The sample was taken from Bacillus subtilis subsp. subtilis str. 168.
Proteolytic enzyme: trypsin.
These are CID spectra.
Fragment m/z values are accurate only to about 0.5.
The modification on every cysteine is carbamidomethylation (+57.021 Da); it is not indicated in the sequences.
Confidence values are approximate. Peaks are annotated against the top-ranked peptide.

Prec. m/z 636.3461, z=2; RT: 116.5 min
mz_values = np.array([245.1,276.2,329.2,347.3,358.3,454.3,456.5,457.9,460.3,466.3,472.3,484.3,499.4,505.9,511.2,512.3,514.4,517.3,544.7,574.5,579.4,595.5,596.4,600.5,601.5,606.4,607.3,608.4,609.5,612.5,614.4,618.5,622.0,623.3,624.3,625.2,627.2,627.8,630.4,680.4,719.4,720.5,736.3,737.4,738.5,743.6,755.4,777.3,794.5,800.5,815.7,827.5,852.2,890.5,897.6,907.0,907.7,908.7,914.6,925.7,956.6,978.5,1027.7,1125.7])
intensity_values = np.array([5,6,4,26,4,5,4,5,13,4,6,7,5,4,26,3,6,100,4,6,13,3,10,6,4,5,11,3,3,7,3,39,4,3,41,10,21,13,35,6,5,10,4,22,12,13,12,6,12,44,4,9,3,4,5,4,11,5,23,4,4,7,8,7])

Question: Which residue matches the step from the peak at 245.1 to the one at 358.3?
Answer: The separation is 113.2, consistent with leucine or isoleucine (L/I) at residue mass 113.1.

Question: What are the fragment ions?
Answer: [(517.3, "y(5)"), (800.5, "y(8)"), (624.3, "b(6)-H2O"), (630.4, "y(6)"), (511.2, "b(5)-H2O"), (347.3, "y(3)"), (914.6, "y(9)"), (737.4, "b(7)-H2O"), (627.2, "precursor-H2O 2+"), (460.3, "y(4)"), (743.6, "y(7)"), (738.5, "b(7)-H2O isotope"), (794.5, "b(8)-H2O"), (755.4, "b(7)"), (625.2, "b(6)-H2O isotope"), (1027.7, "y(10)"), (612.5, "y(6)-H2O"), (276.2, "y(2)"), (514.4, "y(10) 2+"), (472.3, "b(4)"), (245.1, "b(2)"), (457.9, "y(9) 2+"), (454.3, "b(4)-H2O"), (499.4, "y(5)-H2O"), (329.2, "y(3)-H2O"), (358.3, "b(3)")]

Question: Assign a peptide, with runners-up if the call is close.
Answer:
1. EDLNGLLGLAEK	99%

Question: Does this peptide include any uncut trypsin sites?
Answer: Missed sites: 0.

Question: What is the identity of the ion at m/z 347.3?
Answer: Assignment for m/z 347.3: y(3), i.e. the last 3 residues (AEK), charge 1+.

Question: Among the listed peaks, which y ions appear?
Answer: y2, y3, y4, y5, y6, y7, y8, y9 and y10.